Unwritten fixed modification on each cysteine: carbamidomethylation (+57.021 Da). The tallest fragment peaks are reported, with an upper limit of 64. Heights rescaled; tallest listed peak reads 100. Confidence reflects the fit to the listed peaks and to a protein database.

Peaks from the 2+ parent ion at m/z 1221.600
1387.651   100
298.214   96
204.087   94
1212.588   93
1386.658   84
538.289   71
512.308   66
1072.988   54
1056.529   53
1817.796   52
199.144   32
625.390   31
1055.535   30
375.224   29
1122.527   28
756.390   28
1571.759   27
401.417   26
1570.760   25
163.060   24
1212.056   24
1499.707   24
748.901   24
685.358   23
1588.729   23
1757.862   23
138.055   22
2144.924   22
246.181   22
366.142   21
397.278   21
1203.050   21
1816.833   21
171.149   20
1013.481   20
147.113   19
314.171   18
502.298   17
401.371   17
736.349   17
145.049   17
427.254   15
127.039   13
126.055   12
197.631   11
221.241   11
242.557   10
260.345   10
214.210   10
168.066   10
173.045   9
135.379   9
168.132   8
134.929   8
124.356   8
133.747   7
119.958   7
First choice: VVVVDINDNSPEFEQAFYEVK at M+1 (medium); VVVVDINDN[Deamidated]SPEFEQAFYEVK (very low)
Either deamidation, or the instrument picked a heavier isotope.
Interpreted peaks for the leading candidate:
1387.651   100 y11 13C
298.214   96 b3
204.087   94 ?
1212.588   93 p-NH3++
1386.658   84 y11
538.289   71 y4
512.308   66 b5
1072.988   54 ?
1056.529   53 b10 13C
1817.796   52 ?
199.144   32 b2
625.390   31 b6
1055.535   30 b10
375.224   29 y3
1122.527   28 ?
756.390   28 y6
1571.759   27 ?
401.417   26 ?
1570.760   25 ?
163.060   24 ?
1212.056   24 ?
1499.707   24 ?
748.901   24 ?
685.358   23 y5
1588.729   23 ?
1757.862   23 ?
138.055   22 ?
2144.924   22 ?
246.181   22 y2
366.142   21 ?
397.278   21 b4
1203.050   21 ?
1816.833   21 y15
171.149   20 a2
1013.481   20 y8
147.113   19 y1
314.171   18 int. VVD
502.298   17 ?
401.371   17 ?
736.349   17 ?
145.049   17 ?
427.254   15 int. VVDI
127.039   13 ?
126.055   12 ?
197.631   11 ?
221.241   11 ?
242.557   10 ?
260.345   10 ?
214.210   10 ?
168.066   10 ?
173.045   9 ?
135.379   9 ?
168.132   8 ?
134.929   8 ?
124.356   8 ?
133.747   7 ?
119.958   7 ?

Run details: Source species: Homo sapiens. Digested with trypsin. Method used for fragmentation: HCD.